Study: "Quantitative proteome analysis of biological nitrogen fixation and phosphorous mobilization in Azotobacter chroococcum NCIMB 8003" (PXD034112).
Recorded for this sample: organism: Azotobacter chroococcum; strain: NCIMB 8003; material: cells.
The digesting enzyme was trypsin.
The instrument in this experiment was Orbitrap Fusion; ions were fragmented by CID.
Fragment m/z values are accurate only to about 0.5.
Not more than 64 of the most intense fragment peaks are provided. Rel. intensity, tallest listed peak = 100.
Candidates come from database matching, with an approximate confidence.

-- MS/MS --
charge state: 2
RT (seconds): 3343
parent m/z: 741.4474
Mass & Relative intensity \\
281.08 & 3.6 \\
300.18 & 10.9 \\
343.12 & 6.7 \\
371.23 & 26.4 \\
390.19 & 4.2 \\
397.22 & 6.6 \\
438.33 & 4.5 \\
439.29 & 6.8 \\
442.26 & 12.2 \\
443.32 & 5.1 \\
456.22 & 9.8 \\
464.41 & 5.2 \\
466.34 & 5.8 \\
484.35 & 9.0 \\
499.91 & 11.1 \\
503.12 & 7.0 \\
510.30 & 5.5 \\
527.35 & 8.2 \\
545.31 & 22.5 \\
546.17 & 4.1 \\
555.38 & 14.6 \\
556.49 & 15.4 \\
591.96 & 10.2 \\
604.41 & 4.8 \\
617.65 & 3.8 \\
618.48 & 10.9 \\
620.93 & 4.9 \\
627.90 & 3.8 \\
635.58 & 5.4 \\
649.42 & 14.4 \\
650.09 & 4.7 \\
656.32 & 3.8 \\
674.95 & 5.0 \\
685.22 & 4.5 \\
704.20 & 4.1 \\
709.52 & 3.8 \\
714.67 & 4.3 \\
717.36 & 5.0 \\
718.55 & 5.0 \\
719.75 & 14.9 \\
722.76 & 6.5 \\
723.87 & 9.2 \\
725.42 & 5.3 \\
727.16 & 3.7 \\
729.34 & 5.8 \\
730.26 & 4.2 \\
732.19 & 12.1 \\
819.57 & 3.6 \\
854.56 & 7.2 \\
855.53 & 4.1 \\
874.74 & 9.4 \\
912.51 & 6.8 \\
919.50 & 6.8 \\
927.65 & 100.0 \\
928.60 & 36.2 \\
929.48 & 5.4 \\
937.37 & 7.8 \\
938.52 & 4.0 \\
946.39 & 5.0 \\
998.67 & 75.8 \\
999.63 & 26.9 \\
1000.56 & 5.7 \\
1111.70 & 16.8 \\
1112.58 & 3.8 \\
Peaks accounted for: 390.19 (y3) | 618.48 (y5) | 717.36 (y6) | 927.65 (y8) | 464.41 (y8^2) | 998.67 (y9) | 499.91 (y9^2) | 1111.70 (y10) | 556.49 (y10^2) | 591.96 (y11^2) | 649.42 (y12^2) | 300.18 (b3) | 371.23 (b4) | 484.35 (b5) | 555.38 (b6) | 466.34 (b5-H2O) | 527.35 (a6) | 928.60 (y8 isotope) | 999.63 (y9 isotope) | 1112.58 (y10 isotope)
Leading candidate: ALDAIAPLVEVKSR
ID confidence: high
Modified residues: none
Elemental formula: C66H116N18O20
Monoisotopic mass: 1480.8613 Da
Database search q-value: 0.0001
Observed mass: 1480.880 Da